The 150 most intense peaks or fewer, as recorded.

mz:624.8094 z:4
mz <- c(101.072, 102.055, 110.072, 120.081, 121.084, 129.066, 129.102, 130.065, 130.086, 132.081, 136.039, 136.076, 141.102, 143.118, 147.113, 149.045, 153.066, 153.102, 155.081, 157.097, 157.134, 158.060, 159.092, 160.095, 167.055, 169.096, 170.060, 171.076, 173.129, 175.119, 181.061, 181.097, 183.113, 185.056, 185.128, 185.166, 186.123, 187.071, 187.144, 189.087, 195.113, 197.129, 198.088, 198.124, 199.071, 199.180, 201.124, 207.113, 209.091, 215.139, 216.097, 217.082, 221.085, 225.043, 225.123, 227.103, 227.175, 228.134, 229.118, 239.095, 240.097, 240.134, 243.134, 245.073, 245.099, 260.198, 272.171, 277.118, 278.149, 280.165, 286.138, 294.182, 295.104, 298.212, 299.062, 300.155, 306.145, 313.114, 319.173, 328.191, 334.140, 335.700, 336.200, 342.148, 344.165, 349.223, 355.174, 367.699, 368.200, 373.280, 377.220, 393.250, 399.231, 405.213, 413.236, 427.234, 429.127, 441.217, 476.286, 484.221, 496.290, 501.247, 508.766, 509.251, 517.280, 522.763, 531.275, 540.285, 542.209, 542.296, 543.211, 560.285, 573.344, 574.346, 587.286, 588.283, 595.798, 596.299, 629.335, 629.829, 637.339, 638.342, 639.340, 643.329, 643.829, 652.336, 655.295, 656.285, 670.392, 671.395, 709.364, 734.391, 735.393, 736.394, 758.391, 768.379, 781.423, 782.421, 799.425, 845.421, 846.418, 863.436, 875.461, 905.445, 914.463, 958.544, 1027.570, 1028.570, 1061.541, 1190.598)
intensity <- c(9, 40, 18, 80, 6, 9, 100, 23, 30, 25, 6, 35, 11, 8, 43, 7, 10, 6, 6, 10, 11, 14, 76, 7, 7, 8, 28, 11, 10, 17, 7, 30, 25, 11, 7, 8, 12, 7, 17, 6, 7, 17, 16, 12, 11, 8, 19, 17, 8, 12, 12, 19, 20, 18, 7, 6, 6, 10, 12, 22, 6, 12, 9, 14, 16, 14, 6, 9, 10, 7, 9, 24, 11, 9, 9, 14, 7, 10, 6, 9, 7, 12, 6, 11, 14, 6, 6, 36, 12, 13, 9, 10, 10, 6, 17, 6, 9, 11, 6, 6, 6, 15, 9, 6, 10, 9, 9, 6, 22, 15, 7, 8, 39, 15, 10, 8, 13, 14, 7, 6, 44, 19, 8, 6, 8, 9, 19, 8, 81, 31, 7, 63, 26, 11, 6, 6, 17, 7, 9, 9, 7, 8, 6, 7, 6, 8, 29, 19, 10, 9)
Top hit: WGKEKFEGVELNTDEPPM[Oxidation]VFK
Chance of being right: 99%
Calculated mass: 2495.2043 Da; Precursor mass error: +1.7 ppm; Intensity explained: 49%; Cleavages seen: 14 of 20; Protein: Ubiquitin carboxyl-terminal hydrolase 14 (USP14, P54578); Protein positions: 10-30; Taxon: Homo sapiens; Measured neutral mass: 2495.208 Da; Order not fixed by the main ion series: W1-E4, F6-E7, G8-V9, T13-D14
Assigned peaks: y1 +K = 147.113, y2 +F = 294.182, y3 +V = 393.250, y3++ = 197.129, y4 +M[Oxidation] = 540.285, y5 +P = 637.339, y5++ = 319.173, y6 +P = 734.391, y6++ = 367.699, y7 +E = 863.436, b4 = 501.247, b5 +K = 629.335, b7 +FE = 905.445, b9 +GV = 1061.541, b9++ = 531.275, b10++ +E = 595.798, b11++ +L = 652.336, b12++ +N = 709.364, b15+++ +TDE = 588.283, y1-H2O = 129.102, y1-NH3 = 130.086, y4-CH4SO = 476.286, y5-CH4SO = 573.344, y6-CH4SO = 670.392, y6-CH4SO++ = 335.700, y7-H2O = 845.421, y8-CH4SO = 914.463, b3-NH3 = 355.174, b4-NH3 = 484.221, b9-NH3++ = 522.763, b10-NH3++ = 587.286, b11-H2O++ = 643.329, b11-NH3++ = 643.829, internal EGV = 286.138, internal FEG = 334.140, internal PPM[Oxidation] = 342.148, internal PM[Oxidation]V = 344.165, internal EKF = 405.213, internal PPM[Oxidation]V = 441.217, imm(E) = 102.055, imm(F) = 120.081, imm(W) = 159.092, imm(F) M+1 = 121.084, imm(W) M+1 = 160.095, y6-CH4SO++ M+1 = 336.200, y6++ M+1 = 368.200, y5-CH4SO M+1 = 574.346, b10++ M+1 = 596.299, y5 M+1 = 638.342, y5 M+2 = 639.340, y6-CH4SO M+1 = 671.395, y6 M+1 = 735.393, y6 M+2 = 736.394, y7-H2O M+1 = 846.418

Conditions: Taxonomy: Homo sapiens. Sample conditions: strain: HUVEC (primary human umbilical vein endothelial cells); material: endothelial cells; treatment: interleukin 1-beta; extract: cytoplasmic fraction; method: Q Exactive, data-dependent acquisition, label-free. Proteolysis: trypsin. Fragment ions were generated by HCD.